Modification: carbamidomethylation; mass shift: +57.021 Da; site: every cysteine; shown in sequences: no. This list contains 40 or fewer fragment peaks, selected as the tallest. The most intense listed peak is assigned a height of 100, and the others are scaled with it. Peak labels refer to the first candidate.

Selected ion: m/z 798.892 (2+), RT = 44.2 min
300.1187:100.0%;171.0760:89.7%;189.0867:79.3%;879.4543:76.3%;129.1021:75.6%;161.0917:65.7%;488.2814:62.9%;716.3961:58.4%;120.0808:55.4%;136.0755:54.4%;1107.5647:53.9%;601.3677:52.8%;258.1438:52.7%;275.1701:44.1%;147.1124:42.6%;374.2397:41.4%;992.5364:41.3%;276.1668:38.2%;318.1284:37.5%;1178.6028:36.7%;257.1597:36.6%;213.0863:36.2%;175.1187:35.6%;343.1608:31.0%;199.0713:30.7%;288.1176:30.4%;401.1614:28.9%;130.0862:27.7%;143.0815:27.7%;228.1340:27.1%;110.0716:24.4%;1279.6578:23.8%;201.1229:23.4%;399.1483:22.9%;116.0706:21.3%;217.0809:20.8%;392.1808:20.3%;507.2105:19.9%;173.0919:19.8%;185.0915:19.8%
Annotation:
- b3-18, 300.1187
- b2-18, 171.0760
- b2, 189.0867
- y7, 879.4543
- y1-18, 129.1021
- a2, 161.0917
- y4, 488.2814
- y6, 716.3961
- immonium Y, 136.0755
- y9, 1107.5647
- y5, 601.3677
- y2-17, 258.1438
- y2, 275.1701
- y1, 147.1124
- y3, 374.2397
- y8, 992.5364
- b3, 318.1284
- y10, 1178.6028
- y2-18, 257.1597
- internal DLN, 343.1608
- internal SE-18, 199.0713
- internal TAD, 288.1176
- b4-18, 401.1614
- y1-17, 130.0862
- internal LN, 228.1340
- y11, 1279.6578
- internal SE, 217.0809
- internal DLY, 392.1808
- internal DLYD, 507.2105
- internal TA, 173.0919
Likeliest peptide: TSETADLYDLNVQK [0.99]
Calculated monoisotopic mass: 1595.7679 Da
Bonds covered: 12 of 13
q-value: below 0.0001
From protein: Uncharacterized protein (PTTT1_LOCUS33491, A0A8J9SB50)
Position in protein: 62-75
Taxon: Phaeodactylum tricornutum
Neutral mass: 1595.769 Da
Order not fixed by the main ion series: T1-S2

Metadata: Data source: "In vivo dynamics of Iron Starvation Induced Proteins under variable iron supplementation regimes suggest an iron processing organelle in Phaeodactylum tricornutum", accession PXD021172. Derived from Phaeodactylum tricornutum. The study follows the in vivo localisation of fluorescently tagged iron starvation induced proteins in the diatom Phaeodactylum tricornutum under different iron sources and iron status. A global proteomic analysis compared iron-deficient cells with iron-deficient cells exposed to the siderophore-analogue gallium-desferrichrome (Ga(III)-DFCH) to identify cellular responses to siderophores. Experimental condition: material: cells. Protease: trypsin. What were the spectra measured on? Q Exactive Plus.